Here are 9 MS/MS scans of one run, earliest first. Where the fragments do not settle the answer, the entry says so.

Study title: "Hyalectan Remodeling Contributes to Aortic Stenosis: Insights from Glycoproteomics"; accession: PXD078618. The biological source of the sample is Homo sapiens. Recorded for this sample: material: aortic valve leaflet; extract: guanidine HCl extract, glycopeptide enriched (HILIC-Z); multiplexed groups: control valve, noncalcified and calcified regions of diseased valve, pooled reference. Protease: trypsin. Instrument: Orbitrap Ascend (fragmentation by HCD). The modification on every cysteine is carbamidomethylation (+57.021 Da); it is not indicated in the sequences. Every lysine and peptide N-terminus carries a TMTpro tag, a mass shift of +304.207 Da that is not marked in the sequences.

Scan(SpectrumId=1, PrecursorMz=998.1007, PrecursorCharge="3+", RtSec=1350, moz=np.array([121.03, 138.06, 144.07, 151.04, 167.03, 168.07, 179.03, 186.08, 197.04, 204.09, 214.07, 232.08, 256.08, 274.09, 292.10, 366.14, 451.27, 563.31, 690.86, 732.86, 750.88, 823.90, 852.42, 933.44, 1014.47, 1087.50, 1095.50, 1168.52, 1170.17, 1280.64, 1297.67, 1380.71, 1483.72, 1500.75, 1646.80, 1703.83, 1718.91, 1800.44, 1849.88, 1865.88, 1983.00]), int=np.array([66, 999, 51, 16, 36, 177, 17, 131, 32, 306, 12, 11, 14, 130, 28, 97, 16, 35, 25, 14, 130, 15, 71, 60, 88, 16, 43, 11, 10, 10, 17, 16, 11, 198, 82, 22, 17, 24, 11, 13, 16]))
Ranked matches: unknown

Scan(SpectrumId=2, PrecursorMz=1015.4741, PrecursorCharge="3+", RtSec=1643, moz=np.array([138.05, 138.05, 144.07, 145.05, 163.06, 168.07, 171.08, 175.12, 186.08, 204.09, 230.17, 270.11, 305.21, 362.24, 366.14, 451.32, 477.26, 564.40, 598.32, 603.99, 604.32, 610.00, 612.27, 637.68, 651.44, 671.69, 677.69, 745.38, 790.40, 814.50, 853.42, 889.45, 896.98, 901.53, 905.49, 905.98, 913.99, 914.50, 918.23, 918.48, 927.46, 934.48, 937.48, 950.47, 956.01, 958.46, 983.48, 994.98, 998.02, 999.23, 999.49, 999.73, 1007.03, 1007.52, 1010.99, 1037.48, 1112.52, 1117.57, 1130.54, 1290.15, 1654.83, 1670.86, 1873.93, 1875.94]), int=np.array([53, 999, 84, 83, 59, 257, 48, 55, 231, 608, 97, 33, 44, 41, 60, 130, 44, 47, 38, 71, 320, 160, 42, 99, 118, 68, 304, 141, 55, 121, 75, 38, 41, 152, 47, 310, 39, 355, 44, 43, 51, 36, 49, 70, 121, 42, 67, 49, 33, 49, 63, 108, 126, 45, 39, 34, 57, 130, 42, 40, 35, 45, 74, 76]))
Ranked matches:
1. ENQN[+1216.4229]HSYSLK [90%]
Modified residues: an N-glycan of composition HexNAc2Hex5 on N4
Mass error: +0.1 ppm
Matched intensity: 58%
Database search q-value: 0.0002
Source protein: Integrin alpha-V (ITGAV, P06756)
Taxon: Homo sapiens
What each peak is: {"451.32": "y1", "564.40": "y2", "651.44": "y3", "814.50": "y4", "901.53": "y5", "790.40": "b4", "927.46": "b5", "138.05": "HexNAc fragment", "144.07": "HexNAc fragment", "168.07": "HexNAc-2H2O", "186.08": "HexNAc-H2O", "204.09": "HexNAc", "366.14": "HexHexNAc", "610.00": "Y0^3", "677.69": "Y1^3", "745.38": "Y2^3", "853.42": "Y4^3", "914.50": "Y0^2", "1117.57": "Y2^2", "305.21": "tag ion"}

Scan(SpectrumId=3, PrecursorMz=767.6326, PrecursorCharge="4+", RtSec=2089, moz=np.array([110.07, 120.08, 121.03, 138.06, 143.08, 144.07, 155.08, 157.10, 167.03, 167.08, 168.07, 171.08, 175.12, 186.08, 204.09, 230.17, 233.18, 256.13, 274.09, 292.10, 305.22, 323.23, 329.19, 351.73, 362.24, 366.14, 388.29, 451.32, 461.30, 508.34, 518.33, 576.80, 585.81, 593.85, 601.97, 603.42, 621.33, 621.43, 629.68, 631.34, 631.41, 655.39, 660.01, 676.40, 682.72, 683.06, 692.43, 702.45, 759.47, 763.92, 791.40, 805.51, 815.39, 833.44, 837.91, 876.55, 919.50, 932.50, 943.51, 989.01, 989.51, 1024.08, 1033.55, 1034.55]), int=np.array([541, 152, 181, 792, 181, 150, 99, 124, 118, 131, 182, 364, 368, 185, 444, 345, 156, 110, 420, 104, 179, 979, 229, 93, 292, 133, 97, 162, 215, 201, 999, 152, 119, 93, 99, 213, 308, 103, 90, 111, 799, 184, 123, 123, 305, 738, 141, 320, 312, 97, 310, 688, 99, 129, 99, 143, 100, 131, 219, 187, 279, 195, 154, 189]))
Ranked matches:
1. STGPEGVTHAPSLGK + O-linked sugar of composition HexNAc2Hex2NeuAc1 (+1021.360 Da) (site open) [90%]
What each peak is: {"451.32": "y1", "508.34": "y2", "621.43": "y3", "805.51": "y5", "876.55": "y6", "833.44": "b6", "932.50": "b7", "1033.55": "b8", "585.81": "b9^2", "621.33": "b10^2", "603.42": "y3-H2O", "576.80": "b9-H2O^2", "138.06": "HexNAc fragment", "144.07": "HexNAc fragment", "168.07": "HexNAc-2H2O", "186.08": "HexNAc-H2O", "204.09": "HexNAc", "274.09": "NeuAc-H2O", "292.10": "NeuAc", "366.14": "HexHexNAc", "682.72": "Y0^3", "256.13": "int TGP", "110.07": "imm(H)", "305.22": "tag ion", "683.06": "Y0^3 iso1", "1034.55": "b8 iso1"}

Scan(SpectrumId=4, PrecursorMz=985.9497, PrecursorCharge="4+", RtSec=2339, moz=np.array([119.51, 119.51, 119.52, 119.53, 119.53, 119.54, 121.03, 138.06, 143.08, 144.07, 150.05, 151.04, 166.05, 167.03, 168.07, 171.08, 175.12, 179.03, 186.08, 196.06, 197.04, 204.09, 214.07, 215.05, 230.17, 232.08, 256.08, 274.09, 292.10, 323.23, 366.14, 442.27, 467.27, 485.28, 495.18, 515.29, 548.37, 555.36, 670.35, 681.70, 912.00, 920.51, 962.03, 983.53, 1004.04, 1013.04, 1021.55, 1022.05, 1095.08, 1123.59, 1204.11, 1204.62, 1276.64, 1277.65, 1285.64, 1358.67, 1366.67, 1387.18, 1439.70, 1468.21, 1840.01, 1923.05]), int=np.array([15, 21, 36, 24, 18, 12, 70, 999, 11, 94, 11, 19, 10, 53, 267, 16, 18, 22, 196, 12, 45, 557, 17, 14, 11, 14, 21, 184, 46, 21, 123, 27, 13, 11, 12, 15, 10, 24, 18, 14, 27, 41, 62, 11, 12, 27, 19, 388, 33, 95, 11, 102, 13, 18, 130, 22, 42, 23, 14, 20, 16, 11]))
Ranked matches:
1. HIGHAN[+2100.7615]LTFEQLR [90%]
Modified residues: an N-glycan of composition HexNAc5Hex4Fuc1NeuAc1 on N6
Mass error: +0.2 ppm
Matched intensity: 80%
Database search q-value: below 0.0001
Source protein: Tumor necrosis factor receptor superfamily member 11B (TNFRSF11B, O00300)
Taxon: Homo sapiens
What each peak is: {"175.12": "y1", "1285.64": "y11", "442.27": "b1", "555.36": "b2", "515.29": "b7-H2O^2", "138.06": "HexNAc fragment", "144.07": "HexNAc fragment", "168.07": "HexNAc-2H2O", "186.08": "HexNAc-H2O", "204.09": "HexNAc", "274.09": "NeuAc-H2O", "292.10": "NeuAc", "366.14": "HexHexNAc", "681.70": "Y1^3", "920.51": "Y0^2", "1022.05": "Y1^2", "1095.08": "Y1+Fuc^2", "1123.59": "Y2^2", "1204.62": "Y3^2", "1366.67": "Y5^2", "1840.01": "Y0"}

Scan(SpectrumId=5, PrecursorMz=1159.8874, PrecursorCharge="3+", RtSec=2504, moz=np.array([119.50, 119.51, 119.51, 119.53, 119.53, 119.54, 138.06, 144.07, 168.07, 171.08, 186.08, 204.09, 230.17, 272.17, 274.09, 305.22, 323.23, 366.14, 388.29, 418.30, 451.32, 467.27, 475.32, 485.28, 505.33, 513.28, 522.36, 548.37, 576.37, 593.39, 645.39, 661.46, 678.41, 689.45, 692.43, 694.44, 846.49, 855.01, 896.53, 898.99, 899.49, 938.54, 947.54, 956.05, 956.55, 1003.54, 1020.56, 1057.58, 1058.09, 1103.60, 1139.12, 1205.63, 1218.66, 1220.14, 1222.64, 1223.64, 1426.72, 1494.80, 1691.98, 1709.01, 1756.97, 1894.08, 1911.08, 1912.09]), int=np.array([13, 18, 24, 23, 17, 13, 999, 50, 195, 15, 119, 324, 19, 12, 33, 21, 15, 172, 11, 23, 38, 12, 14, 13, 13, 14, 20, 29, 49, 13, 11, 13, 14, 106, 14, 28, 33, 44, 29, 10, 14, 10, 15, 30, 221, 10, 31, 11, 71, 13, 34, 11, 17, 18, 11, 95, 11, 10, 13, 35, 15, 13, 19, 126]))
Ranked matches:
1. LSAIPNDTAAK plus an N-glycan near 1769 Da; its composition is open [90%]
What each peak is: {"451.32": "y1", "522.36": "y2", "593.39": "y3", "694.44": "y4", "1020.56": "y7", "418.30": "b1", "505.33": "b2", "576.37": "b3", "689.45": "b4", "1003.54": "y7-NH3", "548.37": "a3", "661.46": "a4", "138.06": "HexNAc fragment", "144.07": "HexNAc fragment", "168.07": "HexNAc-2H2O", "186.08": "HexNAc-H2O", "204.09": "HexNAc", "366.14": "HexHexNAc", "855.01": "Y0^2", "956.55": "Y1^2", "1058.09": "Y2^2", "1139.12": "Y3^2", "1220.14": "Y4^2", "1709.01": "Y0", "1912.09": "Y1", "305.22": "tag ion"}

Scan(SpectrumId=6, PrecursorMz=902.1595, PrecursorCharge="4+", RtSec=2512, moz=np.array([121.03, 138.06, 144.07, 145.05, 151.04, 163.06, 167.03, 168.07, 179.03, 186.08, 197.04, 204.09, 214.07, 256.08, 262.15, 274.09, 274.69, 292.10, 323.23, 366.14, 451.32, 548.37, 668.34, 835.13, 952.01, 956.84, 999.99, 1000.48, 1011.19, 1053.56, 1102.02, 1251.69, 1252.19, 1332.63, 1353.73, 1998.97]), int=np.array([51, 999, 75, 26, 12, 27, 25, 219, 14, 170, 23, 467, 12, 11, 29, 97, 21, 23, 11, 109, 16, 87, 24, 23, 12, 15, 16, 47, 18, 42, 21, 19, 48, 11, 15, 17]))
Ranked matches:
1. NNTTFLECAPK plus an N-glycan near 1703 Da; its composition is open [90%]
What each peak is: {"451.32": "y1", "548.37": "y2", "274.69": "y2^2", "1251.69": "y8-H2O", "138.06": "HexNAc fragment", "144.07": "HexNAc fragment", "168.07": "HexNAc-2H2O", "186.08": "HexNAc-H2O", "204.09": "HexNAc", "366.14": "HexHexNAc", "952.01": "Y0^2", "1053.56": "Y1^2"}

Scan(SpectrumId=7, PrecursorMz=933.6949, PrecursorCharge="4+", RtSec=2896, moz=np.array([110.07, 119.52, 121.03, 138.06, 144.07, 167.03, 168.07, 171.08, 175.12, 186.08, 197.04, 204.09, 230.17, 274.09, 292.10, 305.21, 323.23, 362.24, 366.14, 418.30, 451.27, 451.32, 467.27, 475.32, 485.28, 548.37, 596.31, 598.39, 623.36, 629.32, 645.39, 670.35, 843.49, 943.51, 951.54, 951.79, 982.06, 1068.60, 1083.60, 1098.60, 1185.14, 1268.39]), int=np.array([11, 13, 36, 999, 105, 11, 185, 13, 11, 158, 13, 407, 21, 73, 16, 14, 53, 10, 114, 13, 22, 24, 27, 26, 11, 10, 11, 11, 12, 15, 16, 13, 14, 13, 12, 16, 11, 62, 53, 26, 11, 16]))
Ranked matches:
1. INYTVPQSGTFK plus an N-glycan near 1769 Da; its composition is open [90%]
What each peak is: {"451.32": "y1", "598.39": "y2", "843.49": "y5", "1068.60": "y7", "418.30": "b1", "138.06": "HexNAc fragment", "144.07": "HexNAc fragment", "168.07": "HexNAc-2H2O", "186.08": "HexNAc-H2O", "204.09": "HexNAc", "366.14": "HexHexNAc", "982.06": "Y0^2", "1083.60": "Y1^2", "1185.14": "Y2^2", "305.21": "tag ion"}

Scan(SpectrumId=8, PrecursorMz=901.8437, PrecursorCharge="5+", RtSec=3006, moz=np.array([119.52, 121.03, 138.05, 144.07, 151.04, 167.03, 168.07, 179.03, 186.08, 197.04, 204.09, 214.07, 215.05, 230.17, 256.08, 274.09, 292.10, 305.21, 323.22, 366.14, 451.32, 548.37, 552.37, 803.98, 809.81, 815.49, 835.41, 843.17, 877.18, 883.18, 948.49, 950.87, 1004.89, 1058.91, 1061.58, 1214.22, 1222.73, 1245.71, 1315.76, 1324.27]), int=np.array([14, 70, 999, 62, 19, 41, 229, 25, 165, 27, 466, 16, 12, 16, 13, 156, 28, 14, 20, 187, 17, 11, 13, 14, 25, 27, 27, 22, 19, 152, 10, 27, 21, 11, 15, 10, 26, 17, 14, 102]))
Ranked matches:
1. QSAEDILLKTNATK carrying about 2061 Da of N-glycan of unsettled composition [90%]
What each peak is: {"451.32": "y1", "552.37": "y2", "835.41": "b5", "948.49": "b6", "1061.58": "b7", "803.98": "b9^2", "138.05": "HexNAc fragment", "144.07": "HexNAc fragment", "168.07": "HexNAc-2H2O", "186.08": "HexNAc-H2O", "204.09": "HexNAc", "366.14": "HexHexNAc", "815.49": "Y0^3", "883.18": "Y1^3", "950.87": "Y2^3", "1004.89": "Y3^3", "1058.91": "Y4^3", "1222.73": "Y0^2", "1324.27": "Y1^2", "305.21": "tag ion"}

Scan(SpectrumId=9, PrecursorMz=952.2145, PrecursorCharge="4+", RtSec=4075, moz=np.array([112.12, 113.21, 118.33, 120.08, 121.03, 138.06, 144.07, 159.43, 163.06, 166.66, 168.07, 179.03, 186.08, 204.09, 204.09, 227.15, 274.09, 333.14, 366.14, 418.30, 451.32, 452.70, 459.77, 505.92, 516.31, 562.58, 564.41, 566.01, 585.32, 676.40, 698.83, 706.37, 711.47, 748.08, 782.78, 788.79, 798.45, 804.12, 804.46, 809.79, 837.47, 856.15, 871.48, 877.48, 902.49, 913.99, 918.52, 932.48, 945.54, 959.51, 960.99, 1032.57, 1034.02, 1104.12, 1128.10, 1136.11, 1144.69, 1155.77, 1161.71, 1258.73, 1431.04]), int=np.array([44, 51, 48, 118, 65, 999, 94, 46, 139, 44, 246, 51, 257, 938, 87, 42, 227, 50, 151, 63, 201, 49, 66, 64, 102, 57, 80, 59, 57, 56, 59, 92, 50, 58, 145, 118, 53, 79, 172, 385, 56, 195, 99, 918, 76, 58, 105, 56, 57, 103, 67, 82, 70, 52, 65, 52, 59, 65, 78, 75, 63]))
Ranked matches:
1. LSALDNLLN[+1378.4757]HSSM[+15.9949]FLK [90%]
Modified residues: an N-glycan of composition HexNAc2Hex6 on N9 and oxidation on M13
Mass error: +1.1 ppm
Matched intensity: 61%
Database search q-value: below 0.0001
Source protein: Hypoxia up-regulated protein 1 (HYOU1, Q9Y4L1)
Taxon: Homo sapiens
What each peak is: {"451.32": "y1", "564.41": "y2", "711.47": "y3", "945.54": "y5", "1032.57": "y6", "585.32": "y7^2", "418.30": "b1", "918.52": "b6", "1144.69": "b8", "1258.73": "b9", "932.48": "b14^2", "138.06": "HexNAc fragment", "144.07": "HexNAc fragment", "168.07": "HexNAc-2H2O", "186.08": "HexNAc-H2O", "204.09": "HexNAc", "366.14": "HexHexNAc", "809.79": "Y0^3", "877.48": "Y1^3", "120.08": "imm(F)"}